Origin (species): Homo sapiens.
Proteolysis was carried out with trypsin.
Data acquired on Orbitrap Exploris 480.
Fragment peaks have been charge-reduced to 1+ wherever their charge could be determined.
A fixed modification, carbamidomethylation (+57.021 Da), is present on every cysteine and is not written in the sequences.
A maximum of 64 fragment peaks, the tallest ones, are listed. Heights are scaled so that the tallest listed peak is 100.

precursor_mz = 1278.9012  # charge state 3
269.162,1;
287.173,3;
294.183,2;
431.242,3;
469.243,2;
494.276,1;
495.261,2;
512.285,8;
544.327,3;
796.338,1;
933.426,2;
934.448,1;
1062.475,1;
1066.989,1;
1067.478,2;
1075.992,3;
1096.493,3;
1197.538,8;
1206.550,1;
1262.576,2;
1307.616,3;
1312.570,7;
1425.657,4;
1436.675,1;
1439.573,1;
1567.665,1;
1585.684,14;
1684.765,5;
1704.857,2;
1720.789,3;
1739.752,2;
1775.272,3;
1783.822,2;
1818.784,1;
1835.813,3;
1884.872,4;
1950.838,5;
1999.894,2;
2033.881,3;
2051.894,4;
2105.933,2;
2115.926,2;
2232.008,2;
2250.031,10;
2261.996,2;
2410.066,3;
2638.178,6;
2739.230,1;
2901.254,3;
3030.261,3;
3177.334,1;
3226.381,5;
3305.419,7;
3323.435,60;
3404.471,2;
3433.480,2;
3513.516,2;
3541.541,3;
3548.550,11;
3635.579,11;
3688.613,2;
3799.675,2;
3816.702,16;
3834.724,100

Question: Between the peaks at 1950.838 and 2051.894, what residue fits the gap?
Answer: Gap: 101.056 | Match: threonine (T) | Residue mass: 101.048

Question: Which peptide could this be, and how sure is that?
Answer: {"AKSPQPPVEEEDEHFDDTVVCLDTYNCDLHFK": 0.99}

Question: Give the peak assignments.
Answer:
y2 +FK 294.183
y3 +H 431.242
y4 +L 544.327
y7 +NCD 933.426
y8 +Y 1096.493
y9 +T 1197.538
y10 +D 1312.570
y11 +L 1425.657
y12 +C 1585.684
y13 +V 1684.765
y14 +V 1783.822
y15 +T 1884.872
y16 +D 1999.894
y18 +FD 2261.996
y24 3030.261
y26 +PV 3226.381
y27 +P 3323.435
y29 +PQ 3548.550
y30 +S 3635.579
b3 +AKS 287.173
b5 +PQ 512.285
b12 1307.616
b15 +EHF 1720.789
b16 +D 1835.813
b17 +D 1950.838
b18 +T 2051.894
b19^2 +V 1075.992
b20 +V 2250.031
b21 +C 2410.066
b23 +LD 2638.178
b24 +T 2739.230
b29 3404.471
b30 +H 3541.541
b31 +F 3688.613
y12-18 1567.665
y27-18 3305.419
y28-18 3433.480
b3-18 269.162
b5-18 494.276
b5-17 495.261
b16-17 1818.784
b18-18 2033.881
b19-18^2 1066.989
b19-17^2 1067.478
b20-18 2232.008
precursor 3834.724

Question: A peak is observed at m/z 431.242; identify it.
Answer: The ion observed at m/z 431.242 is y3. It represents the last 3 residues (HFK), charge 1+.